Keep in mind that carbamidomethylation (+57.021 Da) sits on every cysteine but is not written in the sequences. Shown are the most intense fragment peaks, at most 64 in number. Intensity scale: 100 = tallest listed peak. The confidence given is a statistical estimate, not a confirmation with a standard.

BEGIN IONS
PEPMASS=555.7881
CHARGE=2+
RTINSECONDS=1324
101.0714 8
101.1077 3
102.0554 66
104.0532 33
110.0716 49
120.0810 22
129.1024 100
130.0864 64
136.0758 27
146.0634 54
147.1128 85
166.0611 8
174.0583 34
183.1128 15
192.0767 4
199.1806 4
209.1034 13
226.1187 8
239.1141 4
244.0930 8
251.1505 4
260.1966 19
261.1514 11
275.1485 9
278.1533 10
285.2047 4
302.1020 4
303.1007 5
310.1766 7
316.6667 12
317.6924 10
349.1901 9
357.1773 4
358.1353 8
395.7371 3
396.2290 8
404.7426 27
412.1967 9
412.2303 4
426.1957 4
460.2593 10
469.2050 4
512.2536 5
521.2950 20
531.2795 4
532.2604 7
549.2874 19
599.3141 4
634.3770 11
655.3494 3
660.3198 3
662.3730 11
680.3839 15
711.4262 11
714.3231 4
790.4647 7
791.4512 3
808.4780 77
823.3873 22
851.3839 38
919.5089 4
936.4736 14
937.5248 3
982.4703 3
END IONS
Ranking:
#1 (ac)-MEPGRTHIK | 99%
Modified residues: acetylation on the N-terminus
Molecular formula: C47H79N15O14S
Error: -3.2 ppm
Cleavages seen: 6 of 8
Taxon: Mus musculus
Peak assignments:
129.10: y(1)-H2O
147.11: y(1)
808.48: y(7)
102.06: imm E
130.09: y(1)-NH3
146.06: a(1)
110.07: imm H
851.38: b(7)
174.06: b(1)
104.05: imm M
404.74: y(7) 2+
823.39: a(7)
260.20: y(2)
549.29: int(PGRTH)
662.37: int(PGRTHI)
711.43: y(6)
460.26: y(8)-H2O 2+
396.23: y(7)-NH3 2+
790.46: y(7)-H2O
303.10: b(2)
412.23: int(PGRT)
251.15: int(HI)
426.20: b(7) 2+
919.51: y(8)-H2O
714.32: b(6)
239.11: int(TH)
791.45: y(7)-NH3
101.11: imm K
937.52: y(8)
395.74: y(7)-H2O 2+

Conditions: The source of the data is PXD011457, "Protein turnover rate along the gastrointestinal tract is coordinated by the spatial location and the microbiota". Sampled organism(s): Mus musculus. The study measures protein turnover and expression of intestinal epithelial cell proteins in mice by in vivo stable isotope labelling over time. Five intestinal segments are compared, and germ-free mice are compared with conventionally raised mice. Sample conditions: fraction: SAX fraction pH 11. Digestion enzyme: trypsin. Fragmentation used: HCD.